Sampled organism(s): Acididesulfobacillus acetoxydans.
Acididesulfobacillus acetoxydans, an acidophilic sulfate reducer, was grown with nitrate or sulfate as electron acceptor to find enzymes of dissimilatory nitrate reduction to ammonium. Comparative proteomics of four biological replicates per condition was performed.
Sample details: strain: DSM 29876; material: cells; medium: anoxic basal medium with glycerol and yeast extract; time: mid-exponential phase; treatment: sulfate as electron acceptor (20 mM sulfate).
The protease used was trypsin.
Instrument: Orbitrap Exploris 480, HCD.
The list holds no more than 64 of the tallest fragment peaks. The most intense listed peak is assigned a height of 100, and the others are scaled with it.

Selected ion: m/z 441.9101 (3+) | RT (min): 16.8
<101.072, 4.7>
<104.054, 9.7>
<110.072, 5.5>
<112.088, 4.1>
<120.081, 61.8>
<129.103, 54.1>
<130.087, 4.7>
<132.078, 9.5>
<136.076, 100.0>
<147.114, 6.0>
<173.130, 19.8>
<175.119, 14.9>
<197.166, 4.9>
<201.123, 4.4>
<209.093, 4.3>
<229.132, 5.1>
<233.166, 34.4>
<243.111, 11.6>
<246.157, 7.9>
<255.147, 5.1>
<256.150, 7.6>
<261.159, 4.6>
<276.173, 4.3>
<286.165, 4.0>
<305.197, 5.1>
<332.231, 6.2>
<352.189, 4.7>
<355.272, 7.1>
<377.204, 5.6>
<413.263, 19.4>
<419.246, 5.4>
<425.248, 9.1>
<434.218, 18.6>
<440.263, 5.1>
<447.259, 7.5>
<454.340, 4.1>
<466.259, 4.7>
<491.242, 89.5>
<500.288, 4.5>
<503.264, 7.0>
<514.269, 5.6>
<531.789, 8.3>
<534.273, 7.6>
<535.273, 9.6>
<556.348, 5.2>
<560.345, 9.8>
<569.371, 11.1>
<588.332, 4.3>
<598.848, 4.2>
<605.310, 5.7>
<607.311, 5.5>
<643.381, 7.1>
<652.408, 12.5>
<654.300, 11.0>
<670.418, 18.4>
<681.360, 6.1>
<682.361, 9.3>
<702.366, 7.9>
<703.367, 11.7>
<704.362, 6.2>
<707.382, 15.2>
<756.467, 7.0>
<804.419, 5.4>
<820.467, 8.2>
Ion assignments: imm. M 104.05; imm. R-NH3 112.09; imm. Y 136.08; y1+ 175.12; y2-NH3+ 229.13; y2+ 246.16; b3+ 355.27; y3+ 377.20; y4+ 434.22; b4+ 454.34; y5+ 491.24; b5+ 569.37; b6-H2O+ 652.41; y6+ 654.30; b6+ 670.42
Leading candidate: KIIVDTYGGMAR
ID confidence: 0.99
Chemical formula: C58H98N16O17S
Monoisotopic mass: 1322.7017 Da
Explained intensity: 40%
Cleavages seen: 9 of 11
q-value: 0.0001
Protein match: S-adenosylmethionine synthase (metK, A0A8S0X6W3)
Location: 257-268
Protein's organism: Acididesulfobacillus acetoxydans
Neutral mass: 1322.708 Da
Further peaks fit a co-eluting peptide: NKFKTPADMLR, charge 3, m/z 440.91; its peaks: y3+ 419.25; y4+ 534.27; y5+ 605.31; y6+ 702.37